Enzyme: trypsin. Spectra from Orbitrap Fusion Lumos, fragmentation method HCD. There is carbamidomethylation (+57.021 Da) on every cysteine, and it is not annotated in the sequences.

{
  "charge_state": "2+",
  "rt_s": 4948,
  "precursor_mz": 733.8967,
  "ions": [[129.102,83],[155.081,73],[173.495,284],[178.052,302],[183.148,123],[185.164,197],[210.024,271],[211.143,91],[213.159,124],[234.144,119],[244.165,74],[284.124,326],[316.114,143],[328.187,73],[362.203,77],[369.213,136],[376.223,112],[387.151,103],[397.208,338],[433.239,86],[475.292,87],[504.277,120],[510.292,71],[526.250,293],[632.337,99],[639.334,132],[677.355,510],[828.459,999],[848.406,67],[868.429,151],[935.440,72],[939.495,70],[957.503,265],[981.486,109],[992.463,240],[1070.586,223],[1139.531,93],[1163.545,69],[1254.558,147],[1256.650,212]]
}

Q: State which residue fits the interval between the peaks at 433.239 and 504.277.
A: Here the gap is 71.038, a match for alanine (A) with its residue mass of 71.037.

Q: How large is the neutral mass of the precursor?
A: 1465.779 Da, calculated as (m/z − 1.00728) × 2.

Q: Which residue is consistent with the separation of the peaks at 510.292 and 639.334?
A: Difference 129.042, in line with glutamate (E) (residue mass 129.043).

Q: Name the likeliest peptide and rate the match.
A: {"LPGELEPVQAAQSK": "very strong"}

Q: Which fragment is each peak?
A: 129.102 is y1-18 | 155.081 is int(PG) | 183.148 is a2 | 211.143 is b2 | 234.144 is y2 | 284.124 is int(PGE) | 362.203 is y3 | 369.213 is a4 | 397.208 is b4 | 433.239 is y4 | 504.277 is y5 | 510.292 is b5 | 526.250 is int(PGELE) | 632.337 is y6 | 639.334 is b6 | 677.355 is y13(2+) | 828.459 is y8 | 939.495 is y9-18 | 957.503 is y9 | 1070.586 is y10 | 1256.650 is y12

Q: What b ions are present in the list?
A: b2, b4, b5 and b6.

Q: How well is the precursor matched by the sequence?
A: Calculated m/z 733.8961 implies an error of +0.8 ppm.

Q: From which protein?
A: Eukaryotic translation initiation factor 3 subunit G (Eif3g, Q9Z1D1), residues 196 to 209.